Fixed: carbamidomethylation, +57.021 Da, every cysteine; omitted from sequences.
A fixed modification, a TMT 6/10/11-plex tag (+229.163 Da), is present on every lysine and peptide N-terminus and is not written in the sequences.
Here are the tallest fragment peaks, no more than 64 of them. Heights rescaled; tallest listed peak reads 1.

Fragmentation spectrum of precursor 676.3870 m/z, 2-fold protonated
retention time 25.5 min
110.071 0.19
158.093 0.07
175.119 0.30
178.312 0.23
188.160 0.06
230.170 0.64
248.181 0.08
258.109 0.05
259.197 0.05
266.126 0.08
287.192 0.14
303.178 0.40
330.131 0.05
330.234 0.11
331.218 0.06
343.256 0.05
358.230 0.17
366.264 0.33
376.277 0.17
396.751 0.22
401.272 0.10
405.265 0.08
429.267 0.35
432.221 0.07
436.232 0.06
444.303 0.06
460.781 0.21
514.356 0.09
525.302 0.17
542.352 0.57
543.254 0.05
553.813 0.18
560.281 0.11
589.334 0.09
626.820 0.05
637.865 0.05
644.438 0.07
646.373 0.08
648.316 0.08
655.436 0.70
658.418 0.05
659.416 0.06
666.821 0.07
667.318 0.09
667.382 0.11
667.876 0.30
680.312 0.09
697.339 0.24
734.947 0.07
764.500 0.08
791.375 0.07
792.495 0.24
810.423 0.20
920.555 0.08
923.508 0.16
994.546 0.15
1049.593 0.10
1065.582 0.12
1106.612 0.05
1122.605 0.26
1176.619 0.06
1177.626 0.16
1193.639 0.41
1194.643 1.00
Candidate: GAALLHQEGAR
Match confidence: 0.99
Modifications: only the fixed ones | Elemental formula: C55[13C]4H99N18[15N]O17 | Monoisotopic mass: 1350.7571 Da | Matched intensity: 64% | Order not fixed by the main ion series: none
Labelled peaks:
175.119	y1+ +R
303.178	y3+ +GA
432.221	y4+ +E
560.281	y5+ +Q
697.339	y6+ +H
810.423	y7+ +L
923.508	y8+ +L
994.546	y9+ +A
1065.582	y10+ +A
287.192	b1+ +G
358.230	b2+ +A
429.267	b3+ +A
542.352	b4+ +L
655.436	b5+ +L
792.495	b6+ +H
396.751	b6++
920.555	b7+ +Q
460.781	b7++
1049.593	b8+ +E
525.302	b8++
1106.612	b9+ +G
553.813	b9++
589.334	b10++ +A
158.093	y1-NH3+
543.254	y5-NH3+
680.312	y6-NH3+
259.197	a1+
330.234	a2+
401.272	a3+
514.356	a4+
764.500	a6+
667.382	precursor-H2O++
667.876	precursor-NH3++
258.109	int QE
266.126	int HQ
110.071	immonium H
230.170	whole tag

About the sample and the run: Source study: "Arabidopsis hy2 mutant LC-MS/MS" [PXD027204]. The sample analysed here came from Arabidopsis thaliana. Sample details: strain: Col-4; material: seedlings; genotype: wild type; medium: half-strength Murashige and Skoog, 1% sucrose, agar; fraction: 5. Digestion was done with trypsin. Spectra were acquired by HCD fragmentation; the instrument was Orbitrap Fusion Lumos.